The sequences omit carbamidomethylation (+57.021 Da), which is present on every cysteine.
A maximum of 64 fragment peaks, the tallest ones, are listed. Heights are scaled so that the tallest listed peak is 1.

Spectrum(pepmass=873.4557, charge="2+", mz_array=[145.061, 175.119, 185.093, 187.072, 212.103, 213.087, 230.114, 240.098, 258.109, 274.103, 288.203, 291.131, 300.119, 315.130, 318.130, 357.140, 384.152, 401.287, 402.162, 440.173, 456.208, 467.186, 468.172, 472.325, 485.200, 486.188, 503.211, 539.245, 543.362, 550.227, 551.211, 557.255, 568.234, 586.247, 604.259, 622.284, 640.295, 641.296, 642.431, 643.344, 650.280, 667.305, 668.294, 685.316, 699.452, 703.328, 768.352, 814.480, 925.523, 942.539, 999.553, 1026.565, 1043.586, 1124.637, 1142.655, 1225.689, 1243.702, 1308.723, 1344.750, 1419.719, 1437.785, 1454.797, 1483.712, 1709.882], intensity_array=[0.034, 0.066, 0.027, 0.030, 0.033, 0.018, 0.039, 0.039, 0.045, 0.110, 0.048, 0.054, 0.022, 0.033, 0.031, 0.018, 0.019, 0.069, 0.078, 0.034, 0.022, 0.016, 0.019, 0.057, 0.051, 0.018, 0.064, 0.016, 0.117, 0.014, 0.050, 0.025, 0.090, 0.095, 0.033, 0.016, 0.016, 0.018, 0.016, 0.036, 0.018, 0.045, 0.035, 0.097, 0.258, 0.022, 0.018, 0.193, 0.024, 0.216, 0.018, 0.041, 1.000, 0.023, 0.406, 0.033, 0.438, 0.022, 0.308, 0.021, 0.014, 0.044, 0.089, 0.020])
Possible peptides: {"SGEQTTVTQDGVAALLR": "99%"}
Modifications: none
Elemental formula: C72H124N22O28
Mass error: +0.7 ppm
Share of listed intensity explained: 83%
Protein: Histidine--tRNA ligase (hisS, A0A7H8UED9)
Location: 404-420
Order not fixed by the main ion series: S1-G2
Fragment matches:
y1: 175.119
y2: 288.203
y3: 401.287
y4: 472.325
y5: 543.362
y6: 642.431
y7: 699.452
y8: 814.480
y9: 942.539
y10: 1043.586
y11: 1142.655
y12: 1243.702
y13: 1344.750
b2: 145.061
b3: 274.103
b4: 402.162
b5: 503.211
b6: 604.259
b7: 703.328
y10-NH3: 1026.565
y11-H2O: 1124.637
y12-H2O: 1225.689
y14-H2O: 1454.797
b4-H2O: 384.152
b5-H2O: 485.200
b5-NH3: 486.188
b6-H2O: 586.247
b7-H2O: 685.316
int. GE: 187.072
int. QT-H2O: 212.103
int. QT: 230.114
int. EQ-H2O: 240.098
int. EQ: 258.109
int. GEQ: 315.130

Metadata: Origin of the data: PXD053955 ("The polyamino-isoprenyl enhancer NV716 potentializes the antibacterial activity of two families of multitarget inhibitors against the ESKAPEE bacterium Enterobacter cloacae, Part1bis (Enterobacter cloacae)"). The specimen is from Enterobacter cloacae. Peptides were produced with trypsin as the protease. The spectra were recorded on Q Exactive Plus. Fragment peaks have been charge-reduced to 1+ wherever their charge could be determined.